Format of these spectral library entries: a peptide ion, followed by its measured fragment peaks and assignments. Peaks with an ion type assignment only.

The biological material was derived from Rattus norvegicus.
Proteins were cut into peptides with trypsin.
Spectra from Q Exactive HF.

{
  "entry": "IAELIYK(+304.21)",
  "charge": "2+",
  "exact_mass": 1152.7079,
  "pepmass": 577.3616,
  "peaks": {"136.08": [49, "immonium Y"], "157.13": [183, "a2"], "173.09": [15, "int AE-CO"], "185.13": [436, "b2"], "199.18": [72, "int LI-CO"], "201.09": [133, "int AE"], "215.14": [87, "int EL-CO"], "225.12": [20, "int EL-H2O"], "227.18": [53, "int LI"], "243.13": [109, "int EL"], "286.18": [47, "a3"], "296.16": [13, "b3-H2O"], "305.21": [62, "intact tag"], "314.17": [671, "b3"], "338.21": [11, "int ELI-H2O"], "356.22": [34, "int ELI"], "399.26": [92, "a4"], "427.26": [136, "b4"], "451.32": [422, "y1"], "614.38": [1000, "y2"], "727.47": [356, "y3"], "840.55": [89, "y4"], "969.59": [24, "y5"], "1040.63": [12, "y6"]}
}
How sure: very high, 99%

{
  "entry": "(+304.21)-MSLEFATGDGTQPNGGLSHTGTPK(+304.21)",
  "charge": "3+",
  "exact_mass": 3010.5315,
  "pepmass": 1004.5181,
  "peaks": {"110.07": [141, "immonium H"], "120.08": [114, "immonium F"], "225.10": [55, "int SH"], "305.21": [82, "intact tag"], "326.15": [62, "int SHT"], "436.25": [215, "b1"], "451.32": [104, "y1"], "523.29": [134, "b2"], "548.37": [907, "y2"], "608.38": [53, "a3"], "636.37": [165, "b3"], "649.42": [91, "y3"], "688.43": [53, "y4-H2O"], "706.44": [409, "y4"], "765.41": [625, "b4"], "789.48": [58, "y5-H2O"], "807.49": [462, "y5"], "884.49": [64, "a5"], "912.48": [498, "b5"], "926.54": [89, "y6-H2O"], "944.55": [320, "y6"], "983.52": [545, "b6"], "1013.57": [90, "y7-H2O"], "1031.58": [290, "y7"], "1066.56": [67, "b7-H2O"], "1084.57": [306, "b7"], "1141.59": [79, "b8"], "1144.66": [55, "y8"], "1201.68": [91, "y9"], "1256.62": [397, "b9"], "1258.71": [170, "y10"], "1313.64": [100, "b10"], "1372.76": [74, "y11"], "1414.69": [198, "b11"], "1451.79": [263, "y12-H2O"], "1469.80": [1000, "y12"], "1514.75": [64, "a12"], "1524.73": [131, "b12-H2O"], "1542.74": [327, "b12"], "1580.84": [141, "y13-NH3"], "1737.91": [79, "y15-H2O"], "1755.93": [172, "y15"], "2029.03": [52, "y18"], "2187.04": [56, "b19-H2O"], "2247.14": [54, "y20"], "2446.16": [70, "b22-H2O"], "2464.18": [63, "b22"], "3011.54": [728, "precursor"]}
}
How sure: very high, 99%

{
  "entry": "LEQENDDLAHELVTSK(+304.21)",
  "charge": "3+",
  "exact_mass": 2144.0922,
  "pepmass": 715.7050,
  "peaks": {"110.07": [343, "immonium H"], "209.10": [48, "int AH"], "215.14": [448, "a2"], "240.10": [122, "int EQ-H2O"], "243.13": [231, "b2"], "258.11": [104, "int EQ"], "267.11": [86, "int HE"], "305.21": [79, "intact tag"], "338.15": [75, "int AHE"], "371.19": [71, "b3"], "451.23": [72, "int LAHE"], "451.32": [440, "y1"], "538.35": [510, "y2"], "639.40": [1000, "y3"], "738.47": [506, "y4"], "851.55": [392, "y5"], "980.60": [288, "y6"], "1117.65": [324, "y7"], "1148.49": [125, "b10-NH3"], "1165.52": [69, "b10"], "1188.69": [97, "y8"], "1294.56": [63, "b11"], "1416.80": [50, "y10"], "1531.83": [52, "y11"], "1645.87": [140, "y12"], "1756.90": [83, "y13-H2O"], "1774.92": [135, "y13"], "1885.95": [206, "y14-NH3"], "1902.97": [68, "y14"]}
}
How sure: very high, 99%

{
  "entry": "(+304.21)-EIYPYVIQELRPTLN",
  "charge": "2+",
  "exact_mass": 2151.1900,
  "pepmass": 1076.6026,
  "peaks": {"305.21": [79, "intact tag"], "360.19": [46, "int PYV"], "406.26": [109, "a1"], "434.26": [749, "b1"], "444.25": [90, "y4"], "519.35": [131, "a2"], "547.34": [618, "b2"], "583.32": [41, "y5-NH3"], "600.35": [43, "y5"], "682.41": [181, "a3"], "696.40": [69, "y6-NH3"], "710.40": [740, "b3"], "713.43": [257, "y6"], "730.38": [39, "int PYVIQE"], "842.47": [49, "y7"], "942.53": [39, "a5"], "970.52": [253, "b5"], "1068.09": [878, "precursor-NH3^2+"], "1083.62": [177, "y9"], "1182.68": [230, "b7"], "1310.74": [70, "b8"], "1345.75": [89, "y11"], "1425.77": [336, "y12-NH3"], "1439.77": [65, "b9"], "1442.80": [1000, "y12"], "1552.85": [50, "b10"], "1588.84": [155, "y13-NH3"], "1605.86": [427, "y13"], "1680.96": [39, "a11"], "1701.92": [98, "y14-NH3"], "1708.96": [215, "b11"], "1718.95": [272, "y14"], "1907.06": [54, "b13"]}
}
How sure: very high, 99%